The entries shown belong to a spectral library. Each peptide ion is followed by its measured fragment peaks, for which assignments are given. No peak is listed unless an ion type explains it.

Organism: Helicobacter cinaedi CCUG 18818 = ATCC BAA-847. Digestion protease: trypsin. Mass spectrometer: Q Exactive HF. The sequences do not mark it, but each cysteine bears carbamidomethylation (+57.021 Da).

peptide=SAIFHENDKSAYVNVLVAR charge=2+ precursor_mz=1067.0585
110.072 39 imm(H)
159.077 9 b2
175.119 28 y1
246.156 19 y2
257.139 10 internal-FH-CO
267.110 23 internal-HE
272.161 44 b3
285.134 30 internal-FH
345.225 15 y3
414.179 19 internal-FHE
419.228 9 b4
458.310 26 y4
496.180 25 internal-HEND
528.296 37 a5
538.274 7 b5-H2O
556.288 40 b5
557.380 10 y5
657.340 13 a6
667.321 11 b6-H2O
671.418 28 y6
685.332 47 b6
770.491 26 y7
789.415 18 y14 2+
799.373 16 b7
848.935 12 y15-H2O 2+
849.432 14 y15-NH3 2+
857.946 84 y15 2+
914.400 46 b8
922.474 10 y16-H2O 2+
922.970 16 y16-NH3 2+
931.482 81 y16 2+
933.556 41 y8
988.019 22 y17 2+
1004.589 43 y9
1023.537 7 y18 2+
1042.497 15 b9
1058.057 20 parent-H2O 2+
1058.546 47 parent-NH3 2+
1091.624 88 y10
1200.556 11 b11
1219.714 80 y11
1334.734 37 y12
1363.642 7 b12
1431.766 15 y13-NH3
1448.784 91 y13
1462.701 9 b13
1559.802 8 y14-H2O
1560.799 17 y14-NH3
1577.836 100 y14
1714.891 39 y15
1861.954 12 y16
How sure: near certain

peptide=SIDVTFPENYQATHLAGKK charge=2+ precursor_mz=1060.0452
120.081 6 imm(F)
129.102 7 y1-H2O
173.129 23 a2
186.123 4 internal-GK
187.108 11 internal-DV-CO
201.123 18 b2
215.103 7 internal-DV
227.103 4 internal-PE
298.139 20 b3-H2O
316.150 70 b3
332.229 8 y3
341.147 6 internal-PEN
387.223 8 a4
397.209 4 b4-H2O
403.268 13 y4
415.219 11 b4
463.220 6 internal-DVTF
498.256 19 b5-H2O
516.268 12 b5
516.351 7 y5
645.324 6 b6-H2O
653.409 10 y6
663.330 4 b6
720.368 4 y13-NH3 2+
728.881 36 y13 2+
754.453 10 y7
802.416 17 y14 2+
825.494 11 y8
852.939 4 y15 2+
936.523 4 y9-NH3
953.556 7 y9
1116.614 11 y10
1230.665 10 y11
1438.744 7 y13-H2O
1439.725 11 y13-NH3
1456.756 100 y13
1603.816 15 y14
1704.881 11 y15
How sure: near certain

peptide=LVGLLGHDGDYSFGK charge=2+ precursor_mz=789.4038
110.072 12 imm(H)
120.081 22 imm(F)
129.102 37 y1-H2O
130.086 14 y1-NH3
136.076 13 imm(Y)
143.118 11 internal-GL-CO
147.113 20 y1
171.113 8 internal-GL
185.165 65 a2
186.124 12 y2-H2O
195.089 8 internal-GH
199.180 13 internal-LL-CO
204.134 54 y2
213.160 37 b2
227.176 9 internal-LL
270.181 100 b3
284.197 15 internal-GLL
351.203 30 y3
355.271 42 a4
383.266 19 b4
423.201 7 internal-LGHD
425.140 8 internal-HDGD
438.236 20 y4
513.218 16 y9 2+
541.731 19 y10 2+
598.272 21 y11 2+
601.298 36 y5
683.328 37 y13 2+
732.863 11 y14 2+
773.345 34 y7
888.374 43 y8
977.504 13 b10
1025.433 31 y9
1064.450 9 y10-H2O
1082.455 83 y10
1140.569 7 b11
1195.540 39 y11
1209.589 12 b12-H2O
1227.602 7 b12
1365.643 29 y13
How sure: near certain